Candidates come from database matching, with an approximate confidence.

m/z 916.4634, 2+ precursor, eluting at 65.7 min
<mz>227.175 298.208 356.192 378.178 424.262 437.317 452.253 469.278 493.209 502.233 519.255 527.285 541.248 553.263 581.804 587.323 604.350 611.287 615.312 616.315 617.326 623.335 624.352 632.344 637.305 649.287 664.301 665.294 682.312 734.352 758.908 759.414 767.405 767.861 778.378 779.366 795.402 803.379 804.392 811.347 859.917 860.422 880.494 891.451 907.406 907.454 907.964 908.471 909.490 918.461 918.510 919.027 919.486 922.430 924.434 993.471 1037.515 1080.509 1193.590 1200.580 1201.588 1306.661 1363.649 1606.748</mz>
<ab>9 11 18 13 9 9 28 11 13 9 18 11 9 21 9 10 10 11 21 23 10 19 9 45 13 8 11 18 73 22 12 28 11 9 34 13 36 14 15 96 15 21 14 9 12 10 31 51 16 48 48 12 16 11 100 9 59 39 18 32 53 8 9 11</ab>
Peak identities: 553.263 y4, 682.312 y5, 811.347 y6, 924.434 y7, 1037.515 y8, 519.255 y8++, 1200.580 y9, 1363.649 y10, 767.861 y12++, 803.379 y13++, 859.917 y14++, 227.175 b2, 298.208 b3, 469.278 b5, 632.344 b6, 795.402 b7, 664.301 y5-H2O, 907.406 y7-NH3, 452.253 b5-NH3, 615.312 b6-NH3, 778.378 b7-NH3, 891.451 b8-NH3, 604.350 a6, 767.405 a7, 907.454 p-H2O++, 356.192 LAGN internal, 860.422 y14++ M+1
Ranking:
1) ILAGNYYLLEENYEK	0.99
PTMs: none
Elemental formula: C85H126N18O27
Calculated mass: 1830.9040 Da
Precursor mass error: +4.5 ppm
Bond coverage: 10 of 14
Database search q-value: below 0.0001
Measured neutral mass: 1830.912 Da
Order taken from the database: G4-N5, N12-K15

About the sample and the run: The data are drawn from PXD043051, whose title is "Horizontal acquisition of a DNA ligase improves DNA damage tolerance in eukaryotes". The biological material was derived from Adineta vaga. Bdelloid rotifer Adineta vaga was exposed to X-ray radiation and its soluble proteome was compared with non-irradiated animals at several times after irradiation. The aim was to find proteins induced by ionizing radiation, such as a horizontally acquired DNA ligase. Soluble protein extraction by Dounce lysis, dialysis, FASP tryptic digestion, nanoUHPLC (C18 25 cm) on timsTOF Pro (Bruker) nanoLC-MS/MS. The sample: material: whole animal soluble protein extract. Peptides were produced with trypsin as the protease. The instrument used was timsTOF Pro.